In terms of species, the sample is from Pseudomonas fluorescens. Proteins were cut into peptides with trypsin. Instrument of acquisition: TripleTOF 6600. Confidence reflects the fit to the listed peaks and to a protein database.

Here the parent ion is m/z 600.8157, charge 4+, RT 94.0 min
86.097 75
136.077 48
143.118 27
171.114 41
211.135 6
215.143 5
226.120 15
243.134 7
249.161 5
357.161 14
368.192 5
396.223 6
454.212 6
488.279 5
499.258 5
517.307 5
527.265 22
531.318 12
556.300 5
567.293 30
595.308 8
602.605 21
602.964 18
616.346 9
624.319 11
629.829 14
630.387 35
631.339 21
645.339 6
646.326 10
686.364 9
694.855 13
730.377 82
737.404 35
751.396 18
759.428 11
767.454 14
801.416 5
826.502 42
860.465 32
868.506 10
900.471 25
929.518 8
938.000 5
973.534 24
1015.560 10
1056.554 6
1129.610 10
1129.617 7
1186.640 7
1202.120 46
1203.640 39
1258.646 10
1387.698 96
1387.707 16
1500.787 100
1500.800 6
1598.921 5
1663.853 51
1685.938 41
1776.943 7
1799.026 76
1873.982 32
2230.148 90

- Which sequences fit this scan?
  VAPQMPLYIEENFTHVLRDK, probability 0.99

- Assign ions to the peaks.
  1500.787: y(12)
1387.698: y(11)
2230.148: y(18)
86.097: imm(L/I)
1663.853: y(13)
136.077: imm(Y)
171.114: b(2)
737.404: b(7)
630.387: y(5)
1873.982: y(15)
567.293: int PQMPL
143.118: a(2)
900.471: b(8)
527.265: b(5)
226.120: int PQ
357.161: int PQM
629.829: y(10)++
767.454: y(6)
531.318: y(4)
624.319: b(6)
1129.610: y(9)
1015.560: y(8)
868.506: y(7)
1258.646: y(10)
243.134: int IE
1776.943: y(14)
454.212: int PQMP
396.223: b(4)
556.300: y(9)-H2O++

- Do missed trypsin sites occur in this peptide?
  Number missed: 1, directly after R18.

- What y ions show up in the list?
  y4, y5, y6, y7, y8, y9, y10, y11, y12, y13, y14, y15 and y18.

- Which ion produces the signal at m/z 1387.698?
  The ion y(11) gives the peak at m/z 1387.698; it corresponds to the last 11 residues (EENFTHVLRDK), charge 1+.

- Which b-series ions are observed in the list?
  b2, b4, b5, b6, b7 and b8.